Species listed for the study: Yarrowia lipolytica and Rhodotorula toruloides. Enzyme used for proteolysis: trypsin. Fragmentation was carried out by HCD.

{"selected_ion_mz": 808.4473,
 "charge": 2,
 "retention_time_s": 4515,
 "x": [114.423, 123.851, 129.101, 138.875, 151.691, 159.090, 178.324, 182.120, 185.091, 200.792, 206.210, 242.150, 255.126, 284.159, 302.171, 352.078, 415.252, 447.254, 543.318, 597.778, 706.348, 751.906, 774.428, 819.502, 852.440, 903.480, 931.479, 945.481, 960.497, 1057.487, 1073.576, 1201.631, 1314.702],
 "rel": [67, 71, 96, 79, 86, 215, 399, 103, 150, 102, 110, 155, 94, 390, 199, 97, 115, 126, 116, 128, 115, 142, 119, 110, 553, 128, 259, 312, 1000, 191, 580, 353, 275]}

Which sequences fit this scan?
TTVLQIGELVDTAQK, 0.99

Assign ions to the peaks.
129.10,y1-H2O
185.09,b2-H2O
242.15,internal-LQ
284.16,b3-H2O
302.17,b3
415.25,b4
447.25,y4
543.32,b5
774.43,y7
903.48,y8
960.50,y9
1073.58,y10
1201.63,y11
1314.70,y12

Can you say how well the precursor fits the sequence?
We calculate m/z 808.4487, so the error is -1.7 ppm.